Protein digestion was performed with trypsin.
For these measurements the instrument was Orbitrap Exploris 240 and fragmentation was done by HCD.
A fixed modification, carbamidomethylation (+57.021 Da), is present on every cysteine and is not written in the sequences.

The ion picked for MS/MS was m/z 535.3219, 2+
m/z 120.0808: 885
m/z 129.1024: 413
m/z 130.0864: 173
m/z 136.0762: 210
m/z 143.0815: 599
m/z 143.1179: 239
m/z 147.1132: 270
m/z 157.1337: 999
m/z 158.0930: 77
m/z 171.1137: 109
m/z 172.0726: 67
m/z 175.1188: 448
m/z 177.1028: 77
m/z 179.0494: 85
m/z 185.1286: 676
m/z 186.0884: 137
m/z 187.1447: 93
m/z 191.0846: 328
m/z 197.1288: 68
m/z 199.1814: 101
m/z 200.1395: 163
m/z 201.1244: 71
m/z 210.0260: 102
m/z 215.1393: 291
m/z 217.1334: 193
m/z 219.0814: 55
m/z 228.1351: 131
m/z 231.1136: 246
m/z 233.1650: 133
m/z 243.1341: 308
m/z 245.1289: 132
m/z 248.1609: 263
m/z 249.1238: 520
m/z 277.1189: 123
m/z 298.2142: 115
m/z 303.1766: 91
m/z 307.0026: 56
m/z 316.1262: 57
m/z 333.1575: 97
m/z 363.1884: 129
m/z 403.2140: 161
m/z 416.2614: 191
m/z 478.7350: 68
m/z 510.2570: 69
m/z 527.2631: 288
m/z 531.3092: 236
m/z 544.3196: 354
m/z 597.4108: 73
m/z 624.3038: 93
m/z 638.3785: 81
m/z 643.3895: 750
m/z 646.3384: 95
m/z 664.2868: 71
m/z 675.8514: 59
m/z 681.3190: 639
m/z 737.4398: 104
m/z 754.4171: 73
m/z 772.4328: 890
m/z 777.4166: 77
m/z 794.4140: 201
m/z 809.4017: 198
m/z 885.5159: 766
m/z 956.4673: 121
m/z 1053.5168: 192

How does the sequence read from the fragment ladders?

The precursor at m/z 535.3219 with charge 2+ has a neutral mass of 1068.629 Da.

y ladder (C-terminus first), start = water + proton (19.018):
y1 175.1188: +156.1010 = R
y2 303.1766: +128.0578 = Q
y3 416.2614: +113.0848 = L/I
y4 544.3196: +128.0582 = Q
y5 643.3895: +99.0699 = V
y6 772.4328: +129.0433 = E
y7 885.5159: +113.0831 = L/I
Beyond the last y ion, up to the whole peptide (MH+): 184.12 = possibly A + L/I (order not shown)

The b-ion series, read from the N-terminus, with a start of 1.007 (one proton):
b2 185.1286: +184.1213 = possibly A + L/I (order not shown)
b3 298.2142: +113.0856 = L/I

Sequence with mass gaps: [184.1213 Da]LEVQLQR. L = Leu or Ile.

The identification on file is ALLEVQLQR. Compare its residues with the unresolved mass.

AL weighs 184.121, for the gap of 184.1213.
Total: 1068.629 Da calculated, 1068.629 Da from the precursor.

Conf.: 99%
Annotated peaks: y1 = 175.1188; y2 = 303.1766; y3 = 416.2614; y4 = 544.3196; y5 = 643.3895; y6 = 772.4328; y7 = 885.5159; b2 = 185.1286; b3 = 298.2142; y1-NH3 = 158.0930; y6-H2O = 754.4171; a2 = 157.1337